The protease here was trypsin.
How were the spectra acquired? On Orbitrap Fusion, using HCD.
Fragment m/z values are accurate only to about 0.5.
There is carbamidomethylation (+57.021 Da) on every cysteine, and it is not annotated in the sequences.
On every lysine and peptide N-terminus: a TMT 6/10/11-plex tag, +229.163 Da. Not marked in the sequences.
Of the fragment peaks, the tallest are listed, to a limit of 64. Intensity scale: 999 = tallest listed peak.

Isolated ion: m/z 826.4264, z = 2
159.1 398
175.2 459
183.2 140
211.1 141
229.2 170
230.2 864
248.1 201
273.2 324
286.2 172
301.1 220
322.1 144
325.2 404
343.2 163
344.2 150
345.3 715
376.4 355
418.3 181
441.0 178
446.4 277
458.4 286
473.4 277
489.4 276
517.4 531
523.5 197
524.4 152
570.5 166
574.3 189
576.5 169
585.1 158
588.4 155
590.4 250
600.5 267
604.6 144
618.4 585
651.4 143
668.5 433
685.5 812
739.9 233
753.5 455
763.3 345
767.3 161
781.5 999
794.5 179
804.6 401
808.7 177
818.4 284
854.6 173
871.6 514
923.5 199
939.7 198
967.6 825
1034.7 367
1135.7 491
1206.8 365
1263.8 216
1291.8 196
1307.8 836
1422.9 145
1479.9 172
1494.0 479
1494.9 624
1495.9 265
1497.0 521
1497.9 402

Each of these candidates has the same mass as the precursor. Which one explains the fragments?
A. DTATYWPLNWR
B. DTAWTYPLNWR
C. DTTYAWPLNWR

Select A (DTATYWPLNWR).

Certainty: 0.99
Peaks accounted for:
781.5 b5
1307.8 y10
967.6 b6
685.5 y5
345.3 b1
618.4 b4
517.4 b3
871.6 y6
1135.7 y8
175.2 y1
159.1 imm. W
1034.7 y7
1206.8 y9
458.4 y3-NH3
446.4 b2
489.4 a3
600.5 b4-H2O
590.4 a4
1263.8 a9
1291.8 b9
418.3 a2
570.5 y4-H2O
588.4 y4